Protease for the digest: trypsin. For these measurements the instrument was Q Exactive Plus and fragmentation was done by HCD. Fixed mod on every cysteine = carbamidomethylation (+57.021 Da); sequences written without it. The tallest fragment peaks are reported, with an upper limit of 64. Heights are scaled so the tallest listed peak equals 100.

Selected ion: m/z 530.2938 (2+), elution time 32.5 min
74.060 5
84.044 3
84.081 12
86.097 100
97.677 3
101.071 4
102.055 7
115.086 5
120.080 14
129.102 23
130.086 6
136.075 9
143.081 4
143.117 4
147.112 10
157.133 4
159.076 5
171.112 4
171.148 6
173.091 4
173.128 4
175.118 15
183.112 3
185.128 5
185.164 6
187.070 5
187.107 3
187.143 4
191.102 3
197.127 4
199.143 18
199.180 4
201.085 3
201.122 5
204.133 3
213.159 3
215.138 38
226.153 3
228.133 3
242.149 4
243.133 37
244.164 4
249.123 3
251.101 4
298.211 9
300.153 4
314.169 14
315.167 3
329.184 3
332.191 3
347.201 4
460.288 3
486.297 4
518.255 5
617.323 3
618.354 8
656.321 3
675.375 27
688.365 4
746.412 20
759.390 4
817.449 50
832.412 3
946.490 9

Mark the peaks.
[(175.118, "y1"), (347.201, "y3"), (460.288, "y4"), (618.354, "y6"), (675.375, "y7"), (746.412, "y8"), (817.449, "y9"), (946.490, "y10"), (243.133, "b2"), (314.169, "b3"), (329.184, "y7-H2O²⁺"), (215.138, "a2"), (115.086, "internal-AA-CO"), (143.081, "internal-AA"), (157.133, "internal-IA-CO"), (159.076, "internal-GT"), (173.091, "internal-AT"), (185.128, "internal-IA"), (201.085, "internal-EA"), (74.060, "T immonium"), (84.044, "E-H2O immonium"), (86.097, "L/I immonium"), (102.055, "E immonium")]

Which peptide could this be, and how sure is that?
{"IEAAGGTIATR": "99%"}

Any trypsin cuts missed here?
The peptide contains none.